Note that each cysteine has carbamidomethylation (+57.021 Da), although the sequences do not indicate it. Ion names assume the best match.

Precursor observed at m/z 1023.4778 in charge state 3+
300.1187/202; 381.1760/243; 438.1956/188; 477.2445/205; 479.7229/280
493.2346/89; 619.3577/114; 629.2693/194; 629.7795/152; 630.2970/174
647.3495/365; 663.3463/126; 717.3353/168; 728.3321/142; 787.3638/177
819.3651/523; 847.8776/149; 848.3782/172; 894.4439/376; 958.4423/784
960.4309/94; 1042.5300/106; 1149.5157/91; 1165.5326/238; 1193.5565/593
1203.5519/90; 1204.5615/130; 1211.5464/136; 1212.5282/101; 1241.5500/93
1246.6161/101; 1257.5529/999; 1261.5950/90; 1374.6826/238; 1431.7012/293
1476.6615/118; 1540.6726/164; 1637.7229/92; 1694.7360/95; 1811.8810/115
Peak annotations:
630.2970 y6
717.3353 y7
958.4423 y10
479.7229 y10^2
1257.5529 y13
1540.6726 y16
1637.7229 y17
819.3651 y17^2
1694.7360 y18
847.8776 y18^2
1211.5464 y25^2
647.3495 b8
1042.5300 b12
1246.6161 b14
1374.6826 b15
1431.7012 b16
1811.8810 b20
619.3577 a8
300.1187 internal GEP(ox)
381.1760 internal PPGE
477.2445 internal PGPPGA
848.3782 y18^2+i
Candidate peptides:
1. GLPGPPGAP(ox)GPQGFQGPPGEP(ox)GEP(ox)GASGP(ox)MGPR [10%]
2. GLPGPPGAP(ox)GPQGFQGPPGEP(ox)GEP(ox)GASGPMGP(ox)R [10%]
3. GLPGPPGAP(ox)GPQGFQGPPGEP(ox)GEP(ox)GASGPM(ox)GPR [5%]
The site of the modification is ambiguous.

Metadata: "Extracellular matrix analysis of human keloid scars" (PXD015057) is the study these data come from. Species of origin: Homo sapiens. Sample details: material: dermis (de-epithelialized skin); extract: 4 M guanidine hydrochloride (integral ECM fraction). Proteolysis: trypsin. Instrument = Q Exactive.